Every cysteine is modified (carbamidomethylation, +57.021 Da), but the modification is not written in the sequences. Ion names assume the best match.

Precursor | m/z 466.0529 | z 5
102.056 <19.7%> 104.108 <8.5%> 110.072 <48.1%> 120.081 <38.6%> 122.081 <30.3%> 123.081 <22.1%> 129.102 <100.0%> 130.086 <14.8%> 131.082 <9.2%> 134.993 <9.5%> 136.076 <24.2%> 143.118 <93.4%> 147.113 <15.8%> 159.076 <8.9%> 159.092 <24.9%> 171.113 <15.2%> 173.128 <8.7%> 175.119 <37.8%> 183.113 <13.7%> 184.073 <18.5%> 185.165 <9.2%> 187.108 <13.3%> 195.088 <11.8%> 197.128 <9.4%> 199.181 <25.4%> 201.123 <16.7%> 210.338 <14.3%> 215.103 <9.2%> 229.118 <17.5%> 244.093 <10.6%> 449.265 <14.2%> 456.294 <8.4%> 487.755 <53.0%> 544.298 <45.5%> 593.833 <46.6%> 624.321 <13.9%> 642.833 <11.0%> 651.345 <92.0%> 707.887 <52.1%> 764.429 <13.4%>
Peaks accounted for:
y1	175.12
y5	624.32
y8++	487.76
y9++	544.30
y10++	593.83
y11++	651.35
y12++	707.89
y13++	764.43
b2	171.11
y11-NH3++	642.83
a2	143.12
int GT-CO	131.08
int GT	159.08
int DV-CO	187.11
int GH	195.09
int ID-CO	201.12
int DV	215.10
int ID	229.12
int NE	244.09
immonium E	102.06
immonium H	110.07
Proposed sequence: GIGTNENLIIDVLGHRPSHQR - 90%
Calculated monoisotopic mass: 2325.2302 Da | Precursor error: -0.9 ppm | Bond coverage: 9 of 20 | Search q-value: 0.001

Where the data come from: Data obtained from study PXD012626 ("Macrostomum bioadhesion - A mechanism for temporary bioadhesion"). The material is from Macrostomum lignano. Conditions of this sample: strain: DV1. The enzyme used for digestion was trypsin. Instrument: Q Exactive, HCD.